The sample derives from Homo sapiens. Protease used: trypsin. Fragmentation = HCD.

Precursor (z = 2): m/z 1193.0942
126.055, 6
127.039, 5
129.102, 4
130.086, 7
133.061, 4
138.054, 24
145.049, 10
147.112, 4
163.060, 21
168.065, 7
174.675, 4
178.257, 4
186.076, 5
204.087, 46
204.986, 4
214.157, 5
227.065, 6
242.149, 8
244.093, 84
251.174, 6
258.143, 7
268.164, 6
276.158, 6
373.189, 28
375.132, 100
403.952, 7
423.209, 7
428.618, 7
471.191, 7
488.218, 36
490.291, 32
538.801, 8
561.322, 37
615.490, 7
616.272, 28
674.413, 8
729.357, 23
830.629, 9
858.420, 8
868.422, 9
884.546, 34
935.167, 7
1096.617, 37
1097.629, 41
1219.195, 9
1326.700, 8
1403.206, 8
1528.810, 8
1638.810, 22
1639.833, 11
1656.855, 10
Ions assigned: 147.112: y1, 276.158: y2, 490.291: y4, 561.322: y5, 674.413: y6, 884.546: y8, 1096.617: y10, 1326.700: y12, 1656.855: y15, 244.093: b2, 375.132: b3, 488.218: b4, 616.272: b5, 729.357: b6, 129.102: y1-18, 130.086: y1-17, 258.143: y2-18, 1638.810: y15-18, 1639.833: y15-17, 227.065: b2-17, 471.191: b4-17, 242.149: int. LQ, 373.189: int. QML, 1097.629: y10 M+1
Top hit: DQMLQIQN[Deamidated]STEPDPLLATLEK
Confidence in the match: 55%
Lower-ranked matches: DQMLQIQ[Deamidated]NSTEPDPLLATLEK (40%)
Same sequence; the site is what is uncertain.
Measured neutral mass: 2384.174 Da